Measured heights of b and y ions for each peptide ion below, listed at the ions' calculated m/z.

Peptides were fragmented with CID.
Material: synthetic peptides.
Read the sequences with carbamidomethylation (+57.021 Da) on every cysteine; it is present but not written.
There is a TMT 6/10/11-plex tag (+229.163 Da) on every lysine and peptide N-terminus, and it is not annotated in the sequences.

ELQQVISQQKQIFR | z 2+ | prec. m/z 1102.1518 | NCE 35
[359.213, 176] b1
[435.271, 39] y3
[472.297, 255] b2
[563.330, 78] y4
[600.355, 353] b3
[632.372, 20] y8++
[688.914, 20] y9++
[728.414, 744] b4
[738.448, 39] y10++
[802.478, 98] y11++
[820.990, 118] b10++
[827.482, 725] b5
[866.507, 98] y12++
[885.020, 274] b11++
[920.588, 235] y5
[923.049, 627] y13++
[940.567, 548] b6
[941.562, 372] b12++
[1015.096, 490] b13++
[1027.599, 196] b7
[1048.646, 274] y6
[1155.657, 78] b8
[1176.705, 215] y7
[1263.737, 999] y8
[1283.716, 98] b9
[1376.821, 685] y9
[1475.890, 353] y10
[1603.948, 215] y11
[1640.974, 59] b10
[1732.007, 137] y12
[1769.032, 59] b11
[1845.091, 137] y13
[1882.116, 59] b12

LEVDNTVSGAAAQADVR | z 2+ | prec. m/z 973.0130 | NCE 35
[274.187, 130] y2
[343.254, 100] b1
[389.214, 20] y3
[460.251, 20] y4
[472.297, 310] b2
[473.241, 80] y10++
[571.365, 160] b3
[573.299, 10] y12++
[588.310, 80] y5
[630.321, 20] y13++
[659.347, 100] y6
[686.392, 999] b4
[687.834, 150] y14++
[730.384, 150] y7
[800.435, 150] b5
[801.421, 120] y8
[858.443, 200] y9
[901.483, 250] b6
[945.475, 599] y10
[1000.551, 200] b7
[1044.543, 160] y11
[1087.583, 130] b8
[1144.605, 50] b9
[1145.591, 170] y12
[1215.642, 200] b10
[1259.634, 739] y13
[1286.679, 140] b11
[1357.716, 100] b12
[1374.661, 180] y14
[1473.729, 200] y15
[1485.775, 50] b13
[1556.812, 60] b14
[1602.772, 110] y16
[1671.839, 659] b15
[1770.907, 70] b16

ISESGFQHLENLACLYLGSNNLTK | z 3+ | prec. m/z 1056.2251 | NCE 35
[343.254, 82] b1
[376.276, 197] y1
[430.286, 33] b2
[453.266, 16] y6++
[477.323, 82] y2
[481.777, 33] y7++
[558.288, 115] b8++
[559.329, 82] b3
[590.407, 65] y3
[614.830, 164] b9++
[619.851, 33] y9++
[646.361, 33] b4
[676.393, 49] y10++
[679.351, 197] b10++
[703.382, 65] b5
[704.450, 115] y4
[736.373, 459] b11++
[756.408, 49] y11++
[791.927, 65] y12++
[792.915, 720] b12++
[818.493, 180] y5
[828.433, 770] b13++
[848.469, 49] y13++
[850.451, 147] b6
[905.525, 393] y6
[908.448, 688] b14++
[962.547, 999] y7
[964.991, 540] b15++
[970.011, 98] y15++
[978.509, 328] b7
[1026.553, 131] y16++
[1046.522, 180] b16++
[1075.631, 475] y8
[1095.083, 82] y17++
[1103.064, 639] b17++
[1115.568, 98] b8
[1131.575, 360] b18++
[1175.091, 65] b19++
[1228.652, 115] b9
[1232.112, 131] b20++
[1232.646, 33] y19++
[1238.694, 344] y9
[1261.157, 49] y20++
[1289.134, 98] b21++
[1304.673, 65] y21++
[1345.676, 262] b22++
[1351.778, 164] y10
[1357.695, 115] b10
[1369.194, 33] y22++
[1396.200, 246] b23++
[1412.710, 82] y23++
[1471.738, 33] b11
[1511.809, 164] y11
[1582.846, 115] y12
[1584.822, 49] b12
[1655.859, 49] b13
[1695.930, 33] y13
[1809.973, 16] y14
[1928.974, 16] b15
[1939.016, 16] y15

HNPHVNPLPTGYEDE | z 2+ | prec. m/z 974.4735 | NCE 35
[367.229, 30] b1
[392.130, 10] y3
[481.272, 180] b2
[513.278, 50] b7++
[555.193, 10] y4
[569.820, 150] b8++
[578.325, 20] b3
[612.215, 100] y5
[618.346, 30] b9++
[668.870, 50] b10++
[685.815, 30] y12++
[697.381, 60] b11++
[713.262, 40] y6
[715.384, 220] b4
[778.912, 120] b12++
[810.315, 959] y7
[814.452, 559] b5
[843.433, 250] b13++
[900.947, 759] b14++
[923.399, 60] y8
[928.495, 579] b6
[1020.452, 270] y9
[1025.548, 50] b7
[1134.495, 240] y10
[1138.632, 999] b8
[1233.563, 30] y11
[1235.685, 20] b9
[1336.732, 50] b10
[1370.622, 20] y12
[1467.675, 130] y13
[1581.718, 30] y14

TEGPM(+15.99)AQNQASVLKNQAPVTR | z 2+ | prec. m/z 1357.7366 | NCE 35
[785.426, 500] y7
[1128.110, 999] y19++
[1255.768, 999] y9
[1441.869, 999] y11

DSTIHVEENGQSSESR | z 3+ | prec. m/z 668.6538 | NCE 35
[262.151, 111] y2
[345.197, 44] b1
[392.214, 688] b5++
[432.229, 44] b2
[441.748, 222] b6++
[478.226, 44] y4
[506.269, 333] b7++
[533.277, 89] b3
[561.737, 67] y10++
[565.258, 133] y5
[570.790, 222] b8++
[611.271, 67] y11++
[627.812, 488] b9++
[646.361, 999] b4
[656.323, 178] b10++
[679.800, 44] y12++
[693.316, 67] y6
[720.352, 133] b11++
[750.338, 266] y7
[763.868, 67] b12++
[783.420, 178] b5
[807.384, 22] b13++
[830.382, 44] y15++
[864.381, 311] y8
[871.905, 200] b14++
[882.488, 89] b6
[915.421, 22] b15++
[993.423, 178] y9
[1122.466, 244] y10
[1221.534, 111] y11

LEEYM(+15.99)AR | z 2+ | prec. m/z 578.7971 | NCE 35
[175.119, 110] y1
[246.156, 80] y2
[343.254, 240] b1
[393.191, 20] y3
[472.297, 649] b2
[556.255, 460] y4
[601.339, 999] b3
[685.297, 250] y5
[764.403, 460] b4
[814.340, 240] y6
[911.438, 250] b5
[982.475, 220] b6

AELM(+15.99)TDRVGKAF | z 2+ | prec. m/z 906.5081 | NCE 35
[430.250, 500] b2
[543.334, 250] b3
[651.403, 500] y4
[691.887, 500] y10++
[750.471, 500] y5
[756.408, 999] y11++
[788.450, 749] b10++
[823.969, 999] b11++
[906.444, 749] b6
[1122.647, 250] y8

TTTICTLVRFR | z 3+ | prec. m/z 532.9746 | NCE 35
[175.119, 233] y1
[289.182, 67] y4++
[322.187, 266] y2
[331.218, 133] b1
[345.724, 100] y5++
[396.248, 233] y6++
[432.266, 300] b2
[476.263, 400] y7++
[478.288, 133] y3
[577.357, 266] y4
[583.329, 200] y9++
[633.853, 466] y10++
[638.368, 999] b9++
[646.397, 866] b4
[690.441, 233] y5
[711.902, 599] b10++
[791.489, 133] y6
[806.428, 166] b5
[907.476, 300] b6
[951.519, 67] y7
[1020.560, 67] b7
[1119.628, 33] b8

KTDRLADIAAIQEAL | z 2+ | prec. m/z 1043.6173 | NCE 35
[460.240, 20] y4
[573.324, 10] y5
[587.428, 50] b1
[629.880, 519] b7++
[642.370, 10] y12++
[644.361, 10] y6
[686.422, 120] b8++
[688.476, 20] b2
[699.883, 20] y13++
[715.398, 10] y7
[721.940, 340] b9++
[757.459, 699] b10++
[803.503, 440] b3
[814.001, 480] b11++
[828.483, 50] y8
[878.030, 559] b12++
[942.551, 979] b13++
[943.509, 549] y9
[959.604, 50] b4
[978.070, 999] b14++
[1014.547, 10] y10
[1072.688, 20] b5
[1143.725, 60] b6
[1258.752, 509] b7
[1283.732, 320] y12
[1371.836, 80] b8
[1398.759, 20] y13
[1442.873, 100] b9
[1499.806, 50] y14
[1513.910, 100] b10
[1626.994, 140] b11
[1755.053, 10] b12